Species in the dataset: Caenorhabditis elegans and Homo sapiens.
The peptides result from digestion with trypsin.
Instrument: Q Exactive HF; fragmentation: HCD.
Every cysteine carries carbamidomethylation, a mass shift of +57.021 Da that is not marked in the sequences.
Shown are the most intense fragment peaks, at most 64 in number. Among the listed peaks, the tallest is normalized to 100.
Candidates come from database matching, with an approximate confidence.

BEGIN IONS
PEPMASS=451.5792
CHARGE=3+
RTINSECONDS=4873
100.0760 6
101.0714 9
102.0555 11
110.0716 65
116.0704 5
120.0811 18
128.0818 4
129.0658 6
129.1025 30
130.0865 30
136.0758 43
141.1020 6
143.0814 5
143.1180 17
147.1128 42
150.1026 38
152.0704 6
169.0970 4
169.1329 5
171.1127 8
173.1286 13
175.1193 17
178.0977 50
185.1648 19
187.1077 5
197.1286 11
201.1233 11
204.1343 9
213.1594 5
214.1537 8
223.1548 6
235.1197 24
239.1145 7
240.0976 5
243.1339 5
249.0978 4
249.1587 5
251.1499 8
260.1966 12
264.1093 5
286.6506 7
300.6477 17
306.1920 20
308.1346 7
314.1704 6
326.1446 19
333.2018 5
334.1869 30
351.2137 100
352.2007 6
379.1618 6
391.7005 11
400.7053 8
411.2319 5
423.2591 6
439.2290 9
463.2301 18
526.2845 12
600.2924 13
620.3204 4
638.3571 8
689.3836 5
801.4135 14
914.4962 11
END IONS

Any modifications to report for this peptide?
No.

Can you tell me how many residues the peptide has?
11 residues in total.

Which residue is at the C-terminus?
The residue is lysine (K).

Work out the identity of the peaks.
101.0714 is Imm-Q, 110.0716 is Imm-H, 129.1025 is y1-H2O, 130.0865 is y1-NH3, 136.0758 is Imm-Y, 147.1128 is y1, 173.1286 is a2, 201.1233 is b2, 260.1966 is y2, 308.1346 is internal STH-H2O, 326.1446 is internal STH, 334.1869 is internal THL-H2O, 352.2007 is internal THL, 379.1618 is internal YSQ, 411.2319 is a4, 423.2591 is y3, 439.2290 is b4, 526.2845 is y8++, 620.3204 is y10++, 801.4135 is y6, 914.4962 is y7

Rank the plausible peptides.
LSTHLYSQYLK [0.99]

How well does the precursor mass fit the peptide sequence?
Calculated m/z: 451.5785; error: +1.6 ppm.

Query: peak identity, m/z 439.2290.
The signal at m/z 439.2290 corresponds to b4, namely the first 4 residues (LSTH), charge 1+.

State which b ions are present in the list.
b2 and b4.